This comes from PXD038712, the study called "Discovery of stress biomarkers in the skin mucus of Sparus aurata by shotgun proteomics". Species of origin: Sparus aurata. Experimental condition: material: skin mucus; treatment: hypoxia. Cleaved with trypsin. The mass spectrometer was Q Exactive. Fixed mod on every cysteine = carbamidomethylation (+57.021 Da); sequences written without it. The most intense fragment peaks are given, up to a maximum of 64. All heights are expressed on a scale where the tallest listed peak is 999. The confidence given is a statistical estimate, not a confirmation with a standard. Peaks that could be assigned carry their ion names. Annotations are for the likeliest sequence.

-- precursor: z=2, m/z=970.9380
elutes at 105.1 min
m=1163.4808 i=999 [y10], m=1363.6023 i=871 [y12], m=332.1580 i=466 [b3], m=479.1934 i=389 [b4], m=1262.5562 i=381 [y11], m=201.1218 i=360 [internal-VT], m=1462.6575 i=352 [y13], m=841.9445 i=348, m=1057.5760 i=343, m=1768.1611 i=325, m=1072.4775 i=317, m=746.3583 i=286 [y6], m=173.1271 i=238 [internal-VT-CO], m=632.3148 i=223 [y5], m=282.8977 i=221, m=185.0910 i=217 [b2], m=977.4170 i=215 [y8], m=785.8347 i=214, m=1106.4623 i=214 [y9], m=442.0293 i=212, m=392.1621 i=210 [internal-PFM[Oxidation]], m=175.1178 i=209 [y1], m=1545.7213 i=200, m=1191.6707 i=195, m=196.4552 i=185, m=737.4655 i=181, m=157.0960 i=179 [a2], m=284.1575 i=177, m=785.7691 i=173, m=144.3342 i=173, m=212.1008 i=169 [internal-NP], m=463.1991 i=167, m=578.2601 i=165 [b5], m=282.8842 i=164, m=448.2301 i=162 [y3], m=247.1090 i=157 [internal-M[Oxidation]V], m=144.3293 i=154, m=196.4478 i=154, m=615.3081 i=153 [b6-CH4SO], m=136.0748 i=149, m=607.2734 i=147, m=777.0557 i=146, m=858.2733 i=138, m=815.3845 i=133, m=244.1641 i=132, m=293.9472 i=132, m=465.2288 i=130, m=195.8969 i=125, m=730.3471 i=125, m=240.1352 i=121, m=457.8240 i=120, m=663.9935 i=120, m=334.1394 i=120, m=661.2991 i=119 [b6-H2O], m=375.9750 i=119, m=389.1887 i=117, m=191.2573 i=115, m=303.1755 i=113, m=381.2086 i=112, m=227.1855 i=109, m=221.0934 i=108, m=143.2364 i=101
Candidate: SPFM[Oxidation]VTVGEACNPSLCR, 99%
Modifications: oxidation on M4
Monoisotopic mass: 1939.8590 Da
Precursor mass error: +1.2 ppm
Explained intensity: 50%
Bonds covered: 12 of 16
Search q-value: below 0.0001
Protein match: Filamin A (flna, A0A671TL85)
Protein positions: 468-484
Residues the ladder does not order: S1-P2, A10-C11, P13-S14, L15-C16